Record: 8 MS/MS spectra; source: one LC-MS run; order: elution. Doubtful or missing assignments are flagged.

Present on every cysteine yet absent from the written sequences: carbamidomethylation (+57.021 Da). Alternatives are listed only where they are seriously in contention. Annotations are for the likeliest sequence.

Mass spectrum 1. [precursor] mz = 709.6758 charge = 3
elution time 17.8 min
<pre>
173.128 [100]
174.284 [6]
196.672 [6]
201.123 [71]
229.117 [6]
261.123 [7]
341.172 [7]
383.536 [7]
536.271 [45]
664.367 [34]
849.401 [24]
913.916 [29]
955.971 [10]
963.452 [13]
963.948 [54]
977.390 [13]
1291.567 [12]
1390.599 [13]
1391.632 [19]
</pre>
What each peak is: {"536.271": "y4", "664.367": "y5 +K", "849.401": "y14^2", "913.916": "y15^2 +E", "963.452": "y16^2 +V", "201.123": "b2 +SI", "173.128": "a2", "229.117": "internal VE", "261.123": "internal PY", "963.948": "y16^2+i"}
Match: SIVECSDRTEVADKPYEK as its M+1 isotope
Assignment confidence: fairly high
Next best: -
Calculated mass: 2124.9997 Da | Order taken from the database: S1-I2, C5-D13, P15-K18

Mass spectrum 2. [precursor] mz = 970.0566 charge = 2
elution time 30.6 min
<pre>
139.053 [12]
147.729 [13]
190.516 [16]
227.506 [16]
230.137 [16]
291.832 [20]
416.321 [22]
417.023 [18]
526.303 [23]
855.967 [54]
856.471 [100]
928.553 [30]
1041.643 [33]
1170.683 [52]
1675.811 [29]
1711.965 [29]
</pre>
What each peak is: {"928.553": "y10", "1041.643": "y11 +I", "1170.683": "y12 +E"}
Match: ANPNNKKEIGSGIPGTVLK as its M+2 isotope
Assignment confidence: low
Next best: -

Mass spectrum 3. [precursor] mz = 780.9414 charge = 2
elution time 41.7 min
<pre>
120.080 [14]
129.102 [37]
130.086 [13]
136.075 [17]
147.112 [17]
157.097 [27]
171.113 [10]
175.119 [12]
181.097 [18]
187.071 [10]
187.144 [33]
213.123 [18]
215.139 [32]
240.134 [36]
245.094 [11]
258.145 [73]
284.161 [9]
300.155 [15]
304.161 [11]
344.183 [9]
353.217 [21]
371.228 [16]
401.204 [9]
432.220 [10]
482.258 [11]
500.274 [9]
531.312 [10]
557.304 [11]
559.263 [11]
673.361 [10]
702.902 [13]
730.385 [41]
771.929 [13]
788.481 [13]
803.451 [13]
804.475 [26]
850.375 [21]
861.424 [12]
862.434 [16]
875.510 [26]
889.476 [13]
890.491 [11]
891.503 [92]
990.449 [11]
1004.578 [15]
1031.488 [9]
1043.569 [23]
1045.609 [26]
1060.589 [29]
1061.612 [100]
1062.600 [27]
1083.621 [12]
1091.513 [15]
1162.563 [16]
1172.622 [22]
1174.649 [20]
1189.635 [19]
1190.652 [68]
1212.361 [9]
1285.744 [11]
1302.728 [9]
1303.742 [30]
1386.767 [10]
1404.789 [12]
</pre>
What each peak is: {"147.112": "y1 +K", "804.475": "y7", "891.503": "y8 +S", "1004.578": "y9 +I", "1061.612": "y10 +G", "531.312": "y10^2", "1190.652": "y11 +E", "1303.742": "y12 +L", "1404.789": "y13 +T", "702.902": "y13^2", "157.097": "b2 +GV", "258.145": "b3 +T", "371.228": "b4 +L", "500.274": "b5 +E", "557.304": "b6 +G", "1083.621": "b11", "130.086": "y1-17", "1172.622": "y11-18", "1285.744": "y12-18", "1386.767": "y13-18", "240.134": "b3-18", "353.217": "b4-18", "482.258": "b5-18", "129.102": "a2", "771.929": "p-18^2", "171.113": "internal GI", "187.071": "internal EG", "187.144": "internal TL-28", "215.139": "internal TL", "300.155": "internal LEG", "344.183": "internal TLE", "401.204": "internal TLEG", "120.080": "imm. F"}
Match: GVTLEGISGLRP[Oxidation]AFK
Assignment confidence: medium
Next best: -

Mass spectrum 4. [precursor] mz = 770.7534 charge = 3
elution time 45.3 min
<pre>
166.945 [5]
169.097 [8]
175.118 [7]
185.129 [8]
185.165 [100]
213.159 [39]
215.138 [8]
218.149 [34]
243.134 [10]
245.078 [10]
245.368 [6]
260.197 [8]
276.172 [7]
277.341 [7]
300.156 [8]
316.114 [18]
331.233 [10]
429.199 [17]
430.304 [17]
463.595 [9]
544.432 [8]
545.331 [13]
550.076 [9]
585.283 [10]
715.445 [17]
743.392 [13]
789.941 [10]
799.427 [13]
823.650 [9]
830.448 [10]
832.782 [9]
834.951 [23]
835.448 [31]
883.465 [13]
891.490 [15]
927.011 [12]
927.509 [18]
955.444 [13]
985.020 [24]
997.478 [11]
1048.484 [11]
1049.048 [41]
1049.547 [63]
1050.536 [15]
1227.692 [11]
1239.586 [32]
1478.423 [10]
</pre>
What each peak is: {"218.149": "y2 +AK", "331.233": "y3 +L", "430.304": "y4 +V", "545.331": "y5 +D", "715.445": "y7 +GL", "830.448": "y8 +D", "799.427": "y15^2", "834.951": "y16^2 +A", "891.490": "y17^2 +I", "927.011": "y18^2 +A", "1049.048": "y20^2 +ED", "213.159": "b2 +VI", "185.165": "a2", "185.129": "internal AI", "215.138": "internal IE-28", "243.134": "internal IE", "245.078": "internal ED", "300.156": "internal DAI", "316.114": "internal EDA", "429.199": "internal IEDA", "835.448": "y16^2+i", "927.509": "y18^2+i", "1049.547": "y20^2+i"}
Match: VIEDAIALNRPDATDGLDVLAK as its M+1 isotope
Assignment confidence: high
Next best: -
Calculated mass: 2308.2274 Da | Order taken from the database: V1-I2, E3-D4, L8-T14, G16-L17, A21-K22

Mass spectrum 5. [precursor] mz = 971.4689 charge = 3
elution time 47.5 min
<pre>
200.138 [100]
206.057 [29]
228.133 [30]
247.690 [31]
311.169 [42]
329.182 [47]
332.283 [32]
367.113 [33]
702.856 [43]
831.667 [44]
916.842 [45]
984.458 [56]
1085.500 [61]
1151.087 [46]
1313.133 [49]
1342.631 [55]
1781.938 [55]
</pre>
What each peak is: {"984.458": "y10", "1085.500": "y11 +T", "1342.631": "y27^2", "228.133": "b2 +NI", "329.182": "b3 +T", "311.169": "b3-18", "200.138": "a2"}
Match: NITLSVGDSFHLEADAGVTGEYSTGSVGK as its M+1 isotope
Assignment confidence: low
Next best: -

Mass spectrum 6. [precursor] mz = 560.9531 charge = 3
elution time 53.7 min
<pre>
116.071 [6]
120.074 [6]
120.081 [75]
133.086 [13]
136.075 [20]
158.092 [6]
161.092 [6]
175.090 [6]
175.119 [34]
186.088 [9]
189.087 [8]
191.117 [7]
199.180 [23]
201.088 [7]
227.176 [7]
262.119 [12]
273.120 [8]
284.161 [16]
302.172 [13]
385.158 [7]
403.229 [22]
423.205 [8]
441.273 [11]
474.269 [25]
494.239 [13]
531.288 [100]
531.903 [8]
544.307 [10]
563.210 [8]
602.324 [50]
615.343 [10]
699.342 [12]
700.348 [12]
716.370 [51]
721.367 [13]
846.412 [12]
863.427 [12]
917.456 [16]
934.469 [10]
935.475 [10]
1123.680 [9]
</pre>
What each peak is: {"175.119": "y1 +R", "403.229": "y3 +ID", "474.269": "y4 +A", "531.288": "y5 +G", "602.324": "y6 +A", "716.370": "y7 +N", "863.427": "y8 +F", "934.469": "y9 +A", "189.087": "b2 +TS", "302.172": "b3 +L", "544.307": "b5 +IE", "615.343": "b6 +A", "158.092": "y1-17", "273.120": "y2-17", "699.342": "y7-17", "846.412": "y8-17", "917.456": "y9-17", "284.161": "b3-18", "161.092": "a2", "186.088": "internal NA", "199.180": "internal LI-28", "201.088": "internal EA", "227.176": "internal LI", "262.119": "internal FN", "120.081": "imm. F", "700.348": "y7-17+i", "935.475": "y9+i"}
Match: TSLIEAMAFNAGAIDR as its M+1 isotope
Assignment confidence: high
Next best: -
Calculated mass: 1678.8349 Da | Order taken from the database: T1-S2, I4-E5, I14-D15

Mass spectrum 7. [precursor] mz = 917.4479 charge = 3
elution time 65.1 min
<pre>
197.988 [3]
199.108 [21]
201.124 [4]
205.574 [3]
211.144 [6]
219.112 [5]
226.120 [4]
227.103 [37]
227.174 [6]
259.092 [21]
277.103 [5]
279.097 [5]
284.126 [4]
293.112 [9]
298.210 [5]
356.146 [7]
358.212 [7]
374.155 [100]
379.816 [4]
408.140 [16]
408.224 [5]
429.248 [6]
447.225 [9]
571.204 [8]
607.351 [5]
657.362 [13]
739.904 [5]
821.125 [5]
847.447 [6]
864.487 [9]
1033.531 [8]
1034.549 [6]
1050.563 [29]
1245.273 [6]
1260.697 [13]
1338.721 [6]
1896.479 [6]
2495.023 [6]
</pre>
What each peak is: {"277.103": "y2 +EE", "374.155": "y3 +P", "227.174": "b2 +LL", "298.210": "b3 +A", "864.487": "b9", "1050.563": "b11 +GE", "1260.697": "b13 +PL", "259.092": "y2-18", "356.146": "y3-18", "1033.531": "b11-17", "199.108": "internal EP-28", "211.144": "internal PL", "219.112": "internal FA", "227.103": "internal EP", "279.097": "internal DY", "284.126": "internal GEP", "293.112": "internal YE", "358.212": "internal PLF", "408.140": "internal YED", "429.248": "internal PLFA", "447.225": "internal FAID", "571.204": "internal DYYE", "657.362": "internal PLFAID"}
Match: LLANGPVQAGEPLFAIDYYEDVPEE as its M+1 isotope
Assignment confidence: fairly high
Next best: -
Calculated mass: 2748.3170 Da | Order taken from the database: N4-A9, G10-E11, P12-L13, F14-V22

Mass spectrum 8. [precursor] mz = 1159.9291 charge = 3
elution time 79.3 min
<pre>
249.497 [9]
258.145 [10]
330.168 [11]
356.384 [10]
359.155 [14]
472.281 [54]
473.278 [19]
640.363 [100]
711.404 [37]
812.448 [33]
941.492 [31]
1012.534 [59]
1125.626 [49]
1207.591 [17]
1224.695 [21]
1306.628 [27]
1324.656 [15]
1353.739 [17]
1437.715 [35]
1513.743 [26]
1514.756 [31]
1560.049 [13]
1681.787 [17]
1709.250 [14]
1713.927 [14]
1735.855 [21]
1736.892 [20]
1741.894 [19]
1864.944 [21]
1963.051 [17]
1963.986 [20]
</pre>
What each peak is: {"472.281": "y4", "640.363": "y6 +PA", "711.404": "y7 +A", "812.448": "y8 +T", "941.492": "y9 +E", "1012.534": "y10 +A", "1125.626": "y11 +L", "1224.695": "y12 +V", "1353.739": "y13 +E", "1513.743": "y14 +C", "359.155": "b4", "1324.656": "b13", "1437.715": "b14 +I", "1735.855": "b18", "1963.051": "b21 +GAV", "258.145": "y2-18", "1963.986": "y20-18", "1306.628": "b13-18", "1514.756": "y14+i"}
Match: ETGAIVTAEEHSVIGGLAGAVCEVLAETAPAPVEK as its M+2 isotope
Assignment confidence: fairly high
Next best: -
Calculated mass: 3474.7552 Da | Order taken from the database: E1-A4, I5-V13, G15-A18, G19-V21, P30-A31, P32-K35

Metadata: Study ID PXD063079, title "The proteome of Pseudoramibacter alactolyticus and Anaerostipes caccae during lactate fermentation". Organisms in this study: Anaerostipes caccae and Pseudoramibacter alactolyticus. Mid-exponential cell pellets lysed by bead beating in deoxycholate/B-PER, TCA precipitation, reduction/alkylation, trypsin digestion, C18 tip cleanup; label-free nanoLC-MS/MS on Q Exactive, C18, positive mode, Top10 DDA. Conditions of this sample: material: cells; time: mid-exponential phase. Proteolysis: trypsin. Mass spectrometer: Q Exactive. Fragmentation method: HCD.